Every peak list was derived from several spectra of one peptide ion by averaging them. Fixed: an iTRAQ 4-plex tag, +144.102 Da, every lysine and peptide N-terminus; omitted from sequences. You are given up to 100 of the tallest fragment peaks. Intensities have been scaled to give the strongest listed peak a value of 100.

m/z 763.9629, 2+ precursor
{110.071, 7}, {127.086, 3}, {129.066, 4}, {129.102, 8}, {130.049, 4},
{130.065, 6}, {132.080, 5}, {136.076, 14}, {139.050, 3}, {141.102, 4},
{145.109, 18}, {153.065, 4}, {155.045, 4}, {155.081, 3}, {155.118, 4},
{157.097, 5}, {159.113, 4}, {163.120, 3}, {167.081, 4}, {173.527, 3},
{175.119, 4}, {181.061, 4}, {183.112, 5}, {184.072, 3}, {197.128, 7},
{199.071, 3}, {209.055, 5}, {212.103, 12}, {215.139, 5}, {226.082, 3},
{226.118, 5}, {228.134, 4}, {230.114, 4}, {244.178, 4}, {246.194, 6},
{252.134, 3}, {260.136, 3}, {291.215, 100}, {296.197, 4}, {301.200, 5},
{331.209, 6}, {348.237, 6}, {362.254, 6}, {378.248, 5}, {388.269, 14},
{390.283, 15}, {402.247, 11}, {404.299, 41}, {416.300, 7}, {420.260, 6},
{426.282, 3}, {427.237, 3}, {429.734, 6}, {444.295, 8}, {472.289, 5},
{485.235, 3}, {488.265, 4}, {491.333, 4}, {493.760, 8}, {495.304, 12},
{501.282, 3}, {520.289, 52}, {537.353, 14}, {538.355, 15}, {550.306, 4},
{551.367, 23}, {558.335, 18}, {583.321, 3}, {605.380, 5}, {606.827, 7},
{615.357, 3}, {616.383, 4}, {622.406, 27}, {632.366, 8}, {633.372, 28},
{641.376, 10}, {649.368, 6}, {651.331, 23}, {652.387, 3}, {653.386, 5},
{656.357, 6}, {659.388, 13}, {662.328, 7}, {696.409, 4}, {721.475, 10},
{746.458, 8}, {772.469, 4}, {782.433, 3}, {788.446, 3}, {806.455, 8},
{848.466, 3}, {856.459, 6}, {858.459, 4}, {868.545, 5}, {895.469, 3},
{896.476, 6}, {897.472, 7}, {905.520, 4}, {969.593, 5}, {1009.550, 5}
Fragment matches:
* 291.215 = y1
* 404.299 = y2
* 633.372 = y10-H2O²⁺
* 622.406 = y4
* 551.367 = y3
* 145.109 = cleaved tag
* 558.335 = b4
* 659.388 = b5
* 721.475 = y5
* 641.376 = b5-H2O
* 444.295 = b3
* 806.455 = b6
* 416.300 = a3
* 331.209 = b2
* 969.593 = y7
* 868.545 = y6
* 605.380 = y4-NH3
* 905.520 = b7
* 244.178 = b1
* 426.282 = b3-H2O
* 788.446 = b6-H2O
Suggested sequence: VSLNTFVAFIK
Conf.: high
Competing matches: n/a
Molecular formula: C68[13C]6H119N15[15N]2O17 | Monoisotopic mass: 1525.9112 Da

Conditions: Taxonomy: Plasmodium falciparum. Ions fragmented via HCD.